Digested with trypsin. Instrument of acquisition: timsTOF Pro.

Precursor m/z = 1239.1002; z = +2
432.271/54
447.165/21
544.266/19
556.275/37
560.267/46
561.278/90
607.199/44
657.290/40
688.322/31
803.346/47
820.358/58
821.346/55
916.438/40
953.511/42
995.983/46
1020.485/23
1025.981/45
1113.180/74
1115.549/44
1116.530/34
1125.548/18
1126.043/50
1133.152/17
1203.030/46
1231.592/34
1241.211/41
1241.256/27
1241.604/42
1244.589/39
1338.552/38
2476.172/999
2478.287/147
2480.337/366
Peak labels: 657.29 y5 | 820.36 y6 | 1020.49 y8 | 560.27 b5 | 688.32 b6 | 803.35 b7 | 916.44 b8 | 1115.55 b10 | 1116.53 y19-17^2+
Possible identities:
- LDPYAQDLQAQLTSLYESFM[+15.9949]K (good)
PTMs: oxidation on M20
Chemical formula: C111H169N25O37S
Error: +1.1 ppm
Protein: Apolipoprotein A-I-like isoform X1 (LOC113116735, A0A6P6R4W4)
Protein positions: 233-253
Neutral mass: 2476.186 Da
Stretches of unproven order: L1-A5, Q9-A10, Q11-T13, S14-L15, E17-K21